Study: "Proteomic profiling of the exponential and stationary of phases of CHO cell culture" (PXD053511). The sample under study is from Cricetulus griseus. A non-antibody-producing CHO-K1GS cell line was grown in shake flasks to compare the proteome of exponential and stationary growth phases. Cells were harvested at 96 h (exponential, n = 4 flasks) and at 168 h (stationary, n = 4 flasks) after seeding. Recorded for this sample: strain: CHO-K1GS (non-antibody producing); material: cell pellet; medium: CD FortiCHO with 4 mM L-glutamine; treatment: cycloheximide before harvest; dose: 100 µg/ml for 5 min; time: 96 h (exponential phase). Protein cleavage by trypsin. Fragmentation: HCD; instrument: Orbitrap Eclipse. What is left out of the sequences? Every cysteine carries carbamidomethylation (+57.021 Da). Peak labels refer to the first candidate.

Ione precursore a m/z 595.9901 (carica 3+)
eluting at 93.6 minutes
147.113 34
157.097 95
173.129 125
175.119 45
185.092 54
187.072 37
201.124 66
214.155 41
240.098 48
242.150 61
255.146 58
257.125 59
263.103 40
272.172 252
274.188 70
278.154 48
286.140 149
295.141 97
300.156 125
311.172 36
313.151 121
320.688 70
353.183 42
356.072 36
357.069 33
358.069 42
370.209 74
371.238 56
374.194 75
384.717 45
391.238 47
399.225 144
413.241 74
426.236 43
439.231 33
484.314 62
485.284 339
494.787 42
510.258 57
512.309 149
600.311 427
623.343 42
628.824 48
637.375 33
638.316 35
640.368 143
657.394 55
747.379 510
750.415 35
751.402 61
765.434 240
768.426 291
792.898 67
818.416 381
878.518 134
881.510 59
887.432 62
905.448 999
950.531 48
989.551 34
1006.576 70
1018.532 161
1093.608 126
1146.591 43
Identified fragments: 905.45 [y8+], 747.38 [y6+], 600.31 [y5+], 818.42 [y7+], 485.28 [y4+], 768.43 [b7+], 272.17 [y2+], 1018.53 [y9+], 512.31 [b5+], 286.14 [b3+], 399.23 [b4+], 640.37 [b6+], 173.13 [int IS-CO], 300.16 [int GEL], 157.10 [b2+], 374.19 [y6++], 413.24 [int GELL], 370.21 [int LQQ], 201.12 [int IS], 484.31 [a5+], 887.43 [y8-H2O+], 751.40 [b7-NH3+], 242.15 [int LQ], 257.13 [int QQ], 881.51 [b8+], 255.15 [y2-NH3+], 371.24 [y3+], 628.82 [y11-H2O++], 950.53 [b9-H2O+], 175.12 [y1+], 1146.59 [y10+], 623.34 [b6-NH3+], 214.16 [int LQ-CO], 263.10 [int FD], 187.07 [int GE], 311.17 [int NVP], 750.42 [b7-H2O+]
Suggested sequence: VGELLQQISAFDNVPR
Certainty: very high, 99%
PTMs: none | Chemical formula: C79H128N22O25 | Theoretical neutral mass: 1784.9421 Da | Error: +3.6 ppm | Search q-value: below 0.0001 | Observed mass: 1784.948 Da